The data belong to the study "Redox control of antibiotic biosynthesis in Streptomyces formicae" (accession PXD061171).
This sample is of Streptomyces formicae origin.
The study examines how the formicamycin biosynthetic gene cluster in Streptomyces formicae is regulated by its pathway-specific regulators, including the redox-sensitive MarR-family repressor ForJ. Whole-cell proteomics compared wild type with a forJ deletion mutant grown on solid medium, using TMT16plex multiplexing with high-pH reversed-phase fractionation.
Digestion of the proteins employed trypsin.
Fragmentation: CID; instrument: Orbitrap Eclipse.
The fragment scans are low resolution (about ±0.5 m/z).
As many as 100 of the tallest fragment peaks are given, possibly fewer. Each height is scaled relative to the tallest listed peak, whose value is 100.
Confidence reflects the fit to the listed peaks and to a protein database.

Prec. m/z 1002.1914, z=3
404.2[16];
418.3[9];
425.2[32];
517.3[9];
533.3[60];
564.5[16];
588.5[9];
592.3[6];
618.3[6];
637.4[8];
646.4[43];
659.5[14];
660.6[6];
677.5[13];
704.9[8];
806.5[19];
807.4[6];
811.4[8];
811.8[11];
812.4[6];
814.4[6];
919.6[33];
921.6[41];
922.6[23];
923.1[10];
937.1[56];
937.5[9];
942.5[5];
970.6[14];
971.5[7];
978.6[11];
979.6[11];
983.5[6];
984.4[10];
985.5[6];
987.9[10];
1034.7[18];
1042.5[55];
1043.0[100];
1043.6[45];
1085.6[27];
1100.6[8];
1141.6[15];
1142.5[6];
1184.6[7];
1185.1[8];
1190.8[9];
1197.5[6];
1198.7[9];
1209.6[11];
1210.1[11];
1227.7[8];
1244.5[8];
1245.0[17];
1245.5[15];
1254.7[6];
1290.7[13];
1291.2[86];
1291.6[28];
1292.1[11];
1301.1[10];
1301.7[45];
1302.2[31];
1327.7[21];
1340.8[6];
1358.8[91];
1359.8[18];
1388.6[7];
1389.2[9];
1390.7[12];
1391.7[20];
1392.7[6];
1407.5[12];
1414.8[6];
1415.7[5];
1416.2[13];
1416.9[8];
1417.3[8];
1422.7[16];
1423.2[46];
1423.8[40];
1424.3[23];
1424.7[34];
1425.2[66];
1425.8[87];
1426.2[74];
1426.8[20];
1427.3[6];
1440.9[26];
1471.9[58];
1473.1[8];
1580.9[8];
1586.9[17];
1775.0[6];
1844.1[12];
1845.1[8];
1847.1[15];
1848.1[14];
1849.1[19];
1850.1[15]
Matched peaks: 425.2 y3, 637.4 y5, 811.8 y14^2, 1042.5 y18^2, 1245.0 y22^2, 1301.1 y23^2, 404.2 b1, 517.3 b2, 588.5 b3, 659.5 b4, 806.5 b5, 921.6 b6, 978.6 b7, 1141.6 b8, 1254.7 b9, 1185.1 b19^2, 1290.7 b21^2, 1390.7 y12-NH3, 660.6 b4 M+1, 807.4 b5 M+1, 922.6 b6 M+1, 1142.5 b8 M+1
Proposed peptide: [TMTpro]-VLAAFDGYLETLPESSLTRPDSYR
Match probability: 0.90
Other contenders: -
Mods: a TMTpro tag on the N-terminus
Elemental formula: C129[13C]7H211N31[15N]2O43
Explained intensity: 17%
Species: Streptomyces formicae